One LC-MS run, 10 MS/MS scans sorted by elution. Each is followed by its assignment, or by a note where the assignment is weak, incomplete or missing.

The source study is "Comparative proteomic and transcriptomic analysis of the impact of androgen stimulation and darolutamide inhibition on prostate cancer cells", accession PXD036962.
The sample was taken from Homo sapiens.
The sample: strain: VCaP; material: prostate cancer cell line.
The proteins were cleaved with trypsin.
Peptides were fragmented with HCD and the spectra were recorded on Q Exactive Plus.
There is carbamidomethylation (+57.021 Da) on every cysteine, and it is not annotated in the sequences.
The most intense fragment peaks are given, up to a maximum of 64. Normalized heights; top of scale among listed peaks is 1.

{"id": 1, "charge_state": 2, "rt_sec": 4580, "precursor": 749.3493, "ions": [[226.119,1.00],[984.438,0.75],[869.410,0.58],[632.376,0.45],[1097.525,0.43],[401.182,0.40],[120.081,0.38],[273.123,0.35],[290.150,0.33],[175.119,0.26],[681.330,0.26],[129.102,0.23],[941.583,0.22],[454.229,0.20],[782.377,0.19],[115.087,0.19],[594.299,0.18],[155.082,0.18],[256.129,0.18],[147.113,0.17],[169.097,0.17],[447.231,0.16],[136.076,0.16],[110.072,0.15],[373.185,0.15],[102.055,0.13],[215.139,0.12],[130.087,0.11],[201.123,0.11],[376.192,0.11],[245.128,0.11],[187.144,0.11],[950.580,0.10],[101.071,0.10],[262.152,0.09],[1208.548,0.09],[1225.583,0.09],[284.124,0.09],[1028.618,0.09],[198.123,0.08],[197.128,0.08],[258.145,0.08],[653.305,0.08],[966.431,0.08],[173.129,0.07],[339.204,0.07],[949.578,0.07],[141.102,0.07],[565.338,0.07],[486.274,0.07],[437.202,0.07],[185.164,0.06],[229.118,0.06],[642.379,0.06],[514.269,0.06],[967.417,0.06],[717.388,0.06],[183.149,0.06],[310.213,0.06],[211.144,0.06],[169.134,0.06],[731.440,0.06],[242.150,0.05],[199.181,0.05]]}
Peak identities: y1+ (175.119); y2+ (262.152); y3+ (376.192); y4+ (447.231); y5+ (594.299); y6+ (681.330); y7+ (782.377); y8+ (869.410); y9+ (984.438); y10+ (1097.525); y11+ (1225.583); b2+ (273.123); b3+ (401.182); b4+ (514.269); y9-H2O+ (966.431); y9-NH3+ (967.417); y11-NH3+ (1208.548); y12-NH3++ (653.305); a2+ (245.128); a3+ (373.185); a4+ (486.274); int PQ-CO (198.123); int LD-CO (201.123); int PQ (226.119); int LD (229.118); int QL (242.150); int PQL (339.204); int PQLD (454.229); imm. Q (101.071); imm. F (120.081)
Top candidate: [Formyl]-FPQLDSTSFANSR
P(correct): 0.85
Runners-up: none
Precursor error: -3.7 ppm
Explained intensity: 61%
Residues the ladder does not order: F1-P2

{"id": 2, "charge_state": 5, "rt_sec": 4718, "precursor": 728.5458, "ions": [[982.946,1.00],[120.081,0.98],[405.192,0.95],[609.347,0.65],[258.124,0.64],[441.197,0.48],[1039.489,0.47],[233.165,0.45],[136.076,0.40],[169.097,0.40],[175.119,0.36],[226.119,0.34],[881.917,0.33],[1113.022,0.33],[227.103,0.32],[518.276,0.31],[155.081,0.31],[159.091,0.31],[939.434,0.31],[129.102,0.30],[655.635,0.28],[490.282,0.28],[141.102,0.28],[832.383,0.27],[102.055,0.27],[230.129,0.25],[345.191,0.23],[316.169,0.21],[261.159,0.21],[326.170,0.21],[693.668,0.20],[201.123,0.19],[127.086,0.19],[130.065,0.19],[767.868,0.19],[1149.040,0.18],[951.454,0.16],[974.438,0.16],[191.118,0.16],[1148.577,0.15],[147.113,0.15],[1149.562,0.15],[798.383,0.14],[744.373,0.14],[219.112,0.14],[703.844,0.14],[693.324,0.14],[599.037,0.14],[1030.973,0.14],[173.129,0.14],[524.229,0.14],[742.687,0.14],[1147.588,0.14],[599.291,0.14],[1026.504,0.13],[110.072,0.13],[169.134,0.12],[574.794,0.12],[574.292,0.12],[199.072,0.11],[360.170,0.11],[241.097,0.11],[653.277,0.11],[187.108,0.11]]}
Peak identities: y1+ (175.119); y5+ (609.347); y12++ (767.868); y13++ (832.383); y14++ (881.917); y15++ (939.434); y16++ (982.946); y16+++ (655.635); y17++ (1039.489); y17+++ (693.324); y18++ (1113.022); y20+++ (798.383); b2+ (258.124); b3+ (405.192); b4+ (518.276); b6+ (744.373); y16-NH3++ (974.438); y17-NH3++ (1030.973); a2+ (230.129); a4+ (490.282); int GP-CO (127.086); int PA-CO (141.102); int GP (155.081); int PA (169.097); int LS-CO (173.129); int AF-CO (191.118); int LS (201.123); int AF (219.112); int GPA (226.119); int PE (227.103); int FI-CO (233.165); int FI (261.159); int PEV (326.170); int PEVD (441.197); imm. E (102.055); imm. H (110.072); imm. F (120.081); imm. W (159.091)
Top candidate: WAFIPEVDTEGPAFLSDVEENHQECKPHTVR selected as M+1
P(correct): 0.99
Runners-up: none
Explained intensity: 75%
Residues the ladder does not order: W1-A2, P5-E6, V7-G11, P12-A13, E20-K26, P27-V30

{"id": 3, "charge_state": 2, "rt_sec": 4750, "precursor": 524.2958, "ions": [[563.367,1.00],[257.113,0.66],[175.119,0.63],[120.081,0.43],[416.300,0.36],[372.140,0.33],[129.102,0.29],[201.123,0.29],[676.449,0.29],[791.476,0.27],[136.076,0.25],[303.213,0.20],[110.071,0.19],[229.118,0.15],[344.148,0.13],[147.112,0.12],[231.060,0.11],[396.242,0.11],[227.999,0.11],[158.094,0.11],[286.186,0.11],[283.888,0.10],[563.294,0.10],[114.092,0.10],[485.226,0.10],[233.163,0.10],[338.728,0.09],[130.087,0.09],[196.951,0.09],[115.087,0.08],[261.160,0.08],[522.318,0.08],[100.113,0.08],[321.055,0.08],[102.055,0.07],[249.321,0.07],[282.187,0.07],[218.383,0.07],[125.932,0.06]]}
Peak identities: y1+ (175.119); y2+ (303.213); y3+ (416.300); y4+ (563.367); y4++ (282.187); y5+ (676.449); y5++ (338.728); y6+ (791.476); y6++ (396.242); b2+ (257.113); b3+ (372.140); b4+ (485.226); y1-NH3+ (158.094); y2-NH3+ (286.186); a1+ (114.092); a2+ (229.118); a3+ (344.148); int DD (231.060); int LF-CO (233.163); int LF (261.160); imm. F (120.081)
Top candidate: [Formyl]-LDDLFLKR
P(correct): 0.90
Runners-up: none
Precursor error: +1.0 ppm
Explained intensity: 71%
Residues the ladder does not order: L1-D2

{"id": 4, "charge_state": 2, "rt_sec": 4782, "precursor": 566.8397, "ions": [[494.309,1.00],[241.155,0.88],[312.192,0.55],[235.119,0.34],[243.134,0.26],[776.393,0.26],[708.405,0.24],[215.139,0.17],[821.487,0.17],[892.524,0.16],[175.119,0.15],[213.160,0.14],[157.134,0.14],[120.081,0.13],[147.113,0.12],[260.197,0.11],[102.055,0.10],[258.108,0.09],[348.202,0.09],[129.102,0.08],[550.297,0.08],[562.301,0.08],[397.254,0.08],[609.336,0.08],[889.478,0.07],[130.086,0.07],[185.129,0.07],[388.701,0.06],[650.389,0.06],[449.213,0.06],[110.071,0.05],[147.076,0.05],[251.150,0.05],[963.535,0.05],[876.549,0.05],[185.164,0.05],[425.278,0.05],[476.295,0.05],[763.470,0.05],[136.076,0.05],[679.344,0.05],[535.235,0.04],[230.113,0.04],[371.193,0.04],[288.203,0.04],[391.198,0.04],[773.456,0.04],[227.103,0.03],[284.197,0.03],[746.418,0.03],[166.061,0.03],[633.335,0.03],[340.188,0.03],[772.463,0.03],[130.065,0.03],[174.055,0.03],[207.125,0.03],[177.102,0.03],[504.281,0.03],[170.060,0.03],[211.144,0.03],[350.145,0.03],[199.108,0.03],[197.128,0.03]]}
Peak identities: y1+ (147.113); y2+ (260.197); y3+ (397.254); y4+ (494.309); y5+ (609.336); y6+ (708.405); y7+ (821.487); y8+ (892.524); b2+ (241.155); b3+ (312.192); b4+ (425.278); y1-H2O+ (129.102); y1-NH3+ (130.086); y4-H2O+ (476.295); a2+ (213.160); a3+ (284.197); int AI-CO (157.134); int AI (185.129); int PH-CO (207.125); int PH (235.119); int HI (251.150); int PHI (348.202); int DPH (350.145); int VDPH (449.213); imm. H (110.071)
Top candidate: [Formyl]-LVAIVDPHIK
P(correct): 0.90
Runners-up: none
Precursor error: -0.3 ppm
Explained intensity: 65%
Residues the ladder does not order: L1-V2

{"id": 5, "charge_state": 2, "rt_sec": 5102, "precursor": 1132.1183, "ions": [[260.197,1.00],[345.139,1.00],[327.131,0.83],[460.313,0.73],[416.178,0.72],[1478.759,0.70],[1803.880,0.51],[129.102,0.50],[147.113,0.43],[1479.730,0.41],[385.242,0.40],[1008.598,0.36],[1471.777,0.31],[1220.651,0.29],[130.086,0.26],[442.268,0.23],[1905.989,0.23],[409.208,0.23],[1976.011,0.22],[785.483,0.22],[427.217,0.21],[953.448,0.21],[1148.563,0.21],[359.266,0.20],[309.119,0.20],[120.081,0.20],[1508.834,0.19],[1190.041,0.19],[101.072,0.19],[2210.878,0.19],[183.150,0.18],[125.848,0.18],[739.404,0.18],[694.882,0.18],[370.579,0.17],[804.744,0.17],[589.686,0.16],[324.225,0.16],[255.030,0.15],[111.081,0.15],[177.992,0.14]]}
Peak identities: y1+ (147.113); y2+ (260.197); y3+ (359.266); y4+ (460.313); y7+ (785.483); b3+ (345.139); b4+ (416.178); b7+ (739.404); b14+ (1478.759); y1-H2O+ (129.102); y1-NH3+ (130.086); b3-H2O+ (327.131); int PLDT (427.217); imm. Q (101.072)
Top candidate: [Formyl]-STQAPLIIRPDSGNPLDTVLK
P(correct): 0.55
Runners-up: S[Formyl]TQAPLIIRPDSGNPLDTVLK 0.20; ST[Formyl]QAPLIIRPDSGNPLDTVLK 0.10

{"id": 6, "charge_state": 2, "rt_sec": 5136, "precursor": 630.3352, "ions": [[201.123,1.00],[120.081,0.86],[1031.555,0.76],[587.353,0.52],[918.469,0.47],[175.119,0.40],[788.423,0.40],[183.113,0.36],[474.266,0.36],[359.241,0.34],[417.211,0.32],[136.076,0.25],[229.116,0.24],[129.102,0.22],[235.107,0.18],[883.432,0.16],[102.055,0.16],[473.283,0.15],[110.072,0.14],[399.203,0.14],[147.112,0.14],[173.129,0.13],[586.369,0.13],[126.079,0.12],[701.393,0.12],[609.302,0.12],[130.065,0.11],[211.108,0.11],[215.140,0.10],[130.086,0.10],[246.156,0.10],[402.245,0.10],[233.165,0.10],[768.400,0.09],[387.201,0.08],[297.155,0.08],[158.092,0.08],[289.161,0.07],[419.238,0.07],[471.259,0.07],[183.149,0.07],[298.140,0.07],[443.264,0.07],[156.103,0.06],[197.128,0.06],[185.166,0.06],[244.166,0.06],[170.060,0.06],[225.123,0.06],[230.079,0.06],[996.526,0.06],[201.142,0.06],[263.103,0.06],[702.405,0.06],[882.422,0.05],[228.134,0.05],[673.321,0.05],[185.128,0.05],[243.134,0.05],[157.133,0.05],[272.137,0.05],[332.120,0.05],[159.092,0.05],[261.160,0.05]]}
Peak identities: y1+ (175.119); y2+ (246.156); y3+ (359.241); y4+ (474.266); y5+ (587.353); y8+ (918.469); y9+ (1031.555); b2+ (229.116); b6+ (673.321); y1-NH3+ (158.092); b2-H2O+ (211.108); b7-H2O+ (768.400); a1+ (102.055); a2+ (201.123); int LA-CO (157.133); int LA (185.128); int FL-CO (233.165); int SF (235.107); int FL (261.160); int LD[Dehydrated]S (298.140); imm. F (120.081)
Top candidate: EVLD[Dehydrated]SFLDLAR
P(correct): 0.75
Runners-up: EVLDS[Dehydrated]FLDLAR 0.15

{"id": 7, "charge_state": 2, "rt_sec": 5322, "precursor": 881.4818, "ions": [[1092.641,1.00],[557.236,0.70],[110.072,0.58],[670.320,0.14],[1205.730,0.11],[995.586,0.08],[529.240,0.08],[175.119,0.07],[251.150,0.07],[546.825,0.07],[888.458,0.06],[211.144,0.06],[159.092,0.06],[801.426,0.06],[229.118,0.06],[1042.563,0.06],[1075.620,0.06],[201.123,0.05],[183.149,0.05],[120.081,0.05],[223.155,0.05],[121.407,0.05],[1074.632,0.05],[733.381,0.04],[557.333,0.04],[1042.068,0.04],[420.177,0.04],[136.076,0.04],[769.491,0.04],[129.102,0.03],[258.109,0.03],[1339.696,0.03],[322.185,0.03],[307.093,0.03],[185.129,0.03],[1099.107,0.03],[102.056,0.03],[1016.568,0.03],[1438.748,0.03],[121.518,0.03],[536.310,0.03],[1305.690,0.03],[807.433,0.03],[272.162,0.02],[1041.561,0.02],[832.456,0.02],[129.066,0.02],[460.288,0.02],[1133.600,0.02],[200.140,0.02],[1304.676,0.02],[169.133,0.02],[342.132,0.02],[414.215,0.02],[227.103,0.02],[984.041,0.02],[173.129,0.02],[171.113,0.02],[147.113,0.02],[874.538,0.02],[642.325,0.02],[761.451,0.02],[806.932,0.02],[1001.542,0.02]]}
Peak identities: y1+ (175.119); y4+ (460.288); y7+ (769.491); y9+ (995.586); y10+ (1092.641); y10++ (546.825); y11+ (1205.730); b2+ (307.093); b3+ (420.177); b4+ (557.236); b5+ (670.320); y10-H2O+ (1074.632); y10-NH3+ (1075.620); a4+ (529.240); a5+ (642.325); int LP-CO (183.149); int LP (211.144); int LH-CO (223.155); int PE (227.103); int LH (251.150); int YLH (414.215); int PPEIV (536.310); imm. E (102.056); imm. H (110.072); imm. Y (136.076)
Top candidate: [Formyl]-DYLHLPPEIVPATLR
P(correct): 0.85
Runners-up: none
Precursor error: +1.7 ppm
Explained intensity: 74%
Residues the ladder does not order: D1-Y2, P7-E8, I9-P11, A12-L14

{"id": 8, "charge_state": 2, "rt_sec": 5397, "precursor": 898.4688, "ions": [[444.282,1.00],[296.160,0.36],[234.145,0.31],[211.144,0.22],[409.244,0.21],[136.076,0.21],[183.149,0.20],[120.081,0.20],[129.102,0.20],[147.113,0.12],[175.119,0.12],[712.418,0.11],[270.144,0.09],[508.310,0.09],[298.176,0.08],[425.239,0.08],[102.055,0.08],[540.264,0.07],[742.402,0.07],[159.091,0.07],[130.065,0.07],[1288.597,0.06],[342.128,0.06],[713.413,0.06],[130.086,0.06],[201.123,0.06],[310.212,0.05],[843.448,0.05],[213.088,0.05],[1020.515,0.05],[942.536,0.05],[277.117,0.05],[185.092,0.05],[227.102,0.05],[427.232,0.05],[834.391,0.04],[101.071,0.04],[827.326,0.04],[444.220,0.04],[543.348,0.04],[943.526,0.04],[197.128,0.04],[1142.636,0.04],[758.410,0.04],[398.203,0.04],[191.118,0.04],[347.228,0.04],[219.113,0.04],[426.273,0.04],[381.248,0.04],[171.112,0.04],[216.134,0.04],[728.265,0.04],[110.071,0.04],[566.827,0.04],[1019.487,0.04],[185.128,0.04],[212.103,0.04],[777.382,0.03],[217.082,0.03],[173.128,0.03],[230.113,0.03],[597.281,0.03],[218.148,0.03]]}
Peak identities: y1+ (147.113); y2+ (234.145); y3+ (347.228); y4+ (444.282); y5+ (543.348); b3+ (296.160); b4+ (409.244); b5+ (508.310); y1-H2O+ (129.102); y1-NH3+ (130.086); y2-H2O+ (216.134); y4-H2O+ (426.273); b8-H2O+ (777.382); b9-H2O+ (834.391); a2+ (171.112); a4+ (381.248); int TV-CO (173.128); int LP-CO (183.149); int VP (197.128); int TV (201.123); int LP (211.144); int TVP (298.176); int PLV (310.212); int PLVD (425.239); int PLVDD (540.264); imm. W (159.091)
Top candidate: [Formyl]-GLPLVDDGGWNTVPISK
P(correct): 0.90
Runners-up: none
Precursor error: +4.4 ppm
Explained intensity: 61%
Residues the ladder does not order: G1-P3, D6-T12

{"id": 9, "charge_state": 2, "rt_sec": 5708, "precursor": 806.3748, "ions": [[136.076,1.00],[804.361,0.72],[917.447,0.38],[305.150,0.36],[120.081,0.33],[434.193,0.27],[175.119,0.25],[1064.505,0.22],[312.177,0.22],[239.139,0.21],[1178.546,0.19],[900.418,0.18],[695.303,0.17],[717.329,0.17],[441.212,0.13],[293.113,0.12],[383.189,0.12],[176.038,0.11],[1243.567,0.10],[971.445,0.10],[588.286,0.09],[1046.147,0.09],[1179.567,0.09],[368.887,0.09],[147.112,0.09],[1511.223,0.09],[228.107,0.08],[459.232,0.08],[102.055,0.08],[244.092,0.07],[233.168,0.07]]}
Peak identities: y1+ (175.119); y2+ (312.177); y3+ (441.212); y4+ (588.286); y5+ (717.329); y6+ (804.361); y7+ (917.447); y7++ (459.232); y8+ (1064.505); y9+ (1178.546); b2+ (305.150); b3+ (434.193); b5+ (695.303); y7-NH3+ (900.418); int EN (244.092); int YE (293.113); imm. E (102.055); imm. F (120.081); imm. Y (136.076)
Top candidate: [Formyl]-LYENFISEFEHR
P(correct): 0.90
Runners-up: none
Precursor error: -0.9 ppm
Explained intensity: 80%
Residues the ladder does not order: L1-Y2

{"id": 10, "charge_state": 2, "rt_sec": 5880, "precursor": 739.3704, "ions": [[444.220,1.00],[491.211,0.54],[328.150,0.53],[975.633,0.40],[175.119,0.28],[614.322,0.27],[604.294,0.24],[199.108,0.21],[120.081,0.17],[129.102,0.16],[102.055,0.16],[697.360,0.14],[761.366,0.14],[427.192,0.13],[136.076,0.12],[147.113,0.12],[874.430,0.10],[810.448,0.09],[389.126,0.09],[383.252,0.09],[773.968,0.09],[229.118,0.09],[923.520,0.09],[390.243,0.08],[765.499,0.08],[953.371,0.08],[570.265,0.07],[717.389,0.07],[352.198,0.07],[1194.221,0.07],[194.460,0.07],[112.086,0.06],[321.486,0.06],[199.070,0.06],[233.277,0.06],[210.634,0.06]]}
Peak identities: y1+ (175.119); y4+ (444.220); y6+ (614.322); y7+ (761.366); y8+ (874.430); b2+ (199.108); b3+ (328.150); b4+ (491.211); b5+ (604.294); b6+ (717.389); y4-NH3+ (427.192); y7-CH4SO+ (697.360); y8-CH4SO+ (810.448); int VE (229.118); imm. E (102.055); imm. R-NH3 (112.086); imm. Y (136.076)
Top candidate: [Formyl]-AVEYLLM[Oxidation]GIPGDR
P(correct): 0.90
Runners-up: none
Precursor error: -1.4 ppm
Explained intensity: 68%
Residues the ladder does not order: A1-V2, G8-I9, P10-D12